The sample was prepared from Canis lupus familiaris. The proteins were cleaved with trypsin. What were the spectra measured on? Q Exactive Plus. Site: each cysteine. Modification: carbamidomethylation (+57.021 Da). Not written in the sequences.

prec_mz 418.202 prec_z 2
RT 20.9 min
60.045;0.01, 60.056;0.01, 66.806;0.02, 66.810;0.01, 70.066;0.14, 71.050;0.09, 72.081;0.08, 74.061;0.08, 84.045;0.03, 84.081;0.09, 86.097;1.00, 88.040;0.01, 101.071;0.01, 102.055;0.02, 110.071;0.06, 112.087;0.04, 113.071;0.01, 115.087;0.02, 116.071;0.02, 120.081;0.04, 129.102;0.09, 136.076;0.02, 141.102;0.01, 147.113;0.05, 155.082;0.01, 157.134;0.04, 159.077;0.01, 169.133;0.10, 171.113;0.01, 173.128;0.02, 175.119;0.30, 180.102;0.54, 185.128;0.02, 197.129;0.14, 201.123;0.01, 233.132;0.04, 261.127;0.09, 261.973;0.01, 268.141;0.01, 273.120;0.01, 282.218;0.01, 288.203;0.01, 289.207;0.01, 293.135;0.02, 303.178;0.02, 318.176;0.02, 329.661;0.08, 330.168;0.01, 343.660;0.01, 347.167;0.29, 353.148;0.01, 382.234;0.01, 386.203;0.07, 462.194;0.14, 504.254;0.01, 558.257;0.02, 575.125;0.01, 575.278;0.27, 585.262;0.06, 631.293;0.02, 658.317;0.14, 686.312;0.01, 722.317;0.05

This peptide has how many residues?
7 residues long.

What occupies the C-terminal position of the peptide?
Arginine [R].

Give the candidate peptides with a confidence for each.
* LM[+15.9949]LDGDR | almost certain

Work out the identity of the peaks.
175.119 y(1) | 347.167 y(3) | 462.194 y(4) | 575.278 y(5) | 722.317 y(6) | 261.127 b(2) | 273.120 y(2)-NH3 | 558.257 y(5)-NH3 | 658.317 y(6)-CH4SO | 353.148 y(6)-NH3++ | 197.129 b(2)-CH4SO | 233.132 a(2) | 386.203 p-CH4SO++ | 86.097 immonium L/I | 88.040 immonium D | 112.087 immonium R-NH3